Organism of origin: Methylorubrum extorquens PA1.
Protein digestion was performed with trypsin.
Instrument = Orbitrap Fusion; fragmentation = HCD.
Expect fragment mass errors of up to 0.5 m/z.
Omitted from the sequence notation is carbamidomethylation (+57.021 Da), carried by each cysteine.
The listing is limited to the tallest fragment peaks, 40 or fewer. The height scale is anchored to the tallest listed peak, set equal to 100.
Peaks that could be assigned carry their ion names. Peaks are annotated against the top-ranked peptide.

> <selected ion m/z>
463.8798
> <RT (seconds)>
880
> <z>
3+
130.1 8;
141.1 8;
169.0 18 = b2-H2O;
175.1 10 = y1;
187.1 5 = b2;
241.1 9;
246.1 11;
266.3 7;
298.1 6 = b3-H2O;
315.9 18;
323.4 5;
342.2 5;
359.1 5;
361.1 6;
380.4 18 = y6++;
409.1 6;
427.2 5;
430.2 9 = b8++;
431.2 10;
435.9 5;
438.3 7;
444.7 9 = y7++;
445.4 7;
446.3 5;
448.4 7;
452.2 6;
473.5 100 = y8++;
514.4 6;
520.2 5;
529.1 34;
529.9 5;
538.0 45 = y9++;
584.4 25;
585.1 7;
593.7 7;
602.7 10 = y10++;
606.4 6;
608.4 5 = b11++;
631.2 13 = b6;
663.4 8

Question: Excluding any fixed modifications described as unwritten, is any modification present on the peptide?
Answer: No modification to report.

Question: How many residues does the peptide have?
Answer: Residue count: 12.

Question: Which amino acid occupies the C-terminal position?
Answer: Residue: arginine (R).

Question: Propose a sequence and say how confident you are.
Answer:
1. EGEEGEEVARER, 0.99

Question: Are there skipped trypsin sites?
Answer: Total missed: 1 (after R10).

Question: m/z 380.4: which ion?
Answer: The ion y6++ gives the peak at m/z 380.4; it corresponds to the last 6 residues (EVARER), charge 2+.

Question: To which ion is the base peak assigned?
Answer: The peak at m/z 473.5 is the ion y8++, which here means the last 8 residues (GEEVARER), charge 2+.